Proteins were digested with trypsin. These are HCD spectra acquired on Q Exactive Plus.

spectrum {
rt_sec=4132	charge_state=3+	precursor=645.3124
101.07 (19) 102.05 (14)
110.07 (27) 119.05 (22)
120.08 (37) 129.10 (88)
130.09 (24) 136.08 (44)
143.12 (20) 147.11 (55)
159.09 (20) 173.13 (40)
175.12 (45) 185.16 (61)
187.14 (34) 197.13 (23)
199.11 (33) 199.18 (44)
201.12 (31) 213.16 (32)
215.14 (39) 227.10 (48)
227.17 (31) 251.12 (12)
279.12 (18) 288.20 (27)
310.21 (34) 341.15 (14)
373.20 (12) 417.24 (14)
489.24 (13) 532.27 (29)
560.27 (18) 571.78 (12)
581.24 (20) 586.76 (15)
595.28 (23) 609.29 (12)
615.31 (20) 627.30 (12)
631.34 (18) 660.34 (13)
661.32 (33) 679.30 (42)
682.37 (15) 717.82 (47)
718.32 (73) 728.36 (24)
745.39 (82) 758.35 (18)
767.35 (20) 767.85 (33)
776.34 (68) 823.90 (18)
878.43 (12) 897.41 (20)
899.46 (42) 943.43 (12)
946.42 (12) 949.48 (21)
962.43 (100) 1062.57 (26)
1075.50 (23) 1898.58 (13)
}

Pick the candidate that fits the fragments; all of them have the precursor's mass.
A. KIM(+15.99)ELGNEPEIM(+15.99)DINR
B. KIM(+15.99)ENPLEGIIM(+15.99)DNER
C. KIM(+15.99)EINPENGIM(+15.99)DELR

C, KIM(+15.99)EINPENGIM(+15.99)DELR. Counting the matched b and y ions gives 2 for A, 1 for B and 10 for C.

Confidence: 90%
Peak identities: 745.39 b6; 175.12 y1; 679.30 y5; 899.46 y8-64; 532.27 y4; 288.20 y2; 728.36 b6-17; 595.28 y10^2; 615.31 y5-64; 631.34 b5; 586.76 y10-17^2; 417.24 y3; 102.05 imm(E); 946.42 y8-17; 571.78 b10^2; 251.12 b4-17^2; 373.20 b6^2